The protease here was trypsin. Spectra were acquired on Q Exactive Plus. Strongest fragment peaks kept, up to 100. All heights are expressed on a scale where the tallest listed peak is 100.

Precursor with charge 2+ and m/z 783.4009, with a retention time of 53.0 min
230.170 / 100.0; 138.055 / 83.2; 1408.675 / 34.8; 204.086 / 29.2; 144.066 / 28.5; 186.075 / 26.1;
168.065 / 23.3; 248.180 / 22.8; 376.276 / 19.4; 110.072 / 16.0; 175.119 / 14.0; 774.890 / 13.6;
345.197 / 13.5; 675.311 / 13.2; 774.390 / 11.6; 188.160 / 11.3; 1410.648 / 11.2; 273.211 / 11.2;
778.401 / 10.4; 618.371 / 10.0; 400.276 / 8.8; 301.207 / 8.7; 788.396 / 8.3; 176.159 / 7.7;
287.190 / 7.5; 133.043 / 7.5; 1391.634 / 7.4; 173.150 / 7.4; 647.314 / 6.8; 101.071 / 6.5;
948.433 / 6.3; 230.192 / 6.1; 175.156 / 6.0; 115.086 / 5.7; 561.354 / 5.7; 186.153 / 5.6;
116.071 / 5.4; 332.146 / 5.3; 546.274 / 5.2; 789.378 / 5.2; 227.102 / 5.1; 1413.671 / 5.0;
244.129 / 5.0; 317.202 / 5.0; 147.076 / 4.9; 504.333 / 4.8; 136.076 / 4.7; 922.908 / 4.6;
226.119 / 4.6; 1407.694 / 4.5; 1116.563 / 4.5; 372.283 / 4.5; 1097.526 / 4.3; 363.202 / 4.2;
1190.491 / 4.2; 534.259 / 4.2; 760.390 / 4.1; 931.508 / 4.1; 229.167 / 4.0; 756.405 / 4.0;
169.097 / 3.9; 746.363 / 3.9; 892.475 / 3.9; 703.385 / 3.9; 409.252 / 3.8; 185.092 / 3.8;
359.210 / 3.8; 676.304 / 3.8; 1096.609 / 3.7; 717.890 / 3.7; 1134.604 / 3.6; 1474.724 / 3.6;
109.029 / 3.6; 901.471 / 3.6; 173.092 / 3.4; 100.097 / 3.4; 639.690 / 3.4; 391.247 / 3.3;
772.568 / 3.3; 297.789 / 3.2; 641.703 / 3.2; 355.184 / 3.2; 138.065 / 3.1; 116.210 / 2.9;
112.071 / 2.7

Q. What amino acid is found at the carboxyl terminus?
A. The residue is lysine (K).

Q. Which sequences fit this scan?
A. [+229.1629]-DSNELC[+57.0215]GGQK[+229.1629], 99%

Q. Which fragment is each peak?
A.
m/z 376.276: y1
m/z 504.333: y2
m/z 561.354: y3
m/z 618.371: y4
m/z 778.401: y5
m/z 345.197: b1
m/z 546.274: b3
m/z 675.311: b4
m/z 788.396: b5
m/z 948.433: b6
m/z 1116.563: y8-H2O
m/z 317.202: a1
m/z 647.314: a4
m/z 774.390: prec-H2O++
m/z 774.890: prec-NH3++
m/z 101.071: immonium Q
m/z 133.043: immonium C(cam)
m/z 230.170: tag ion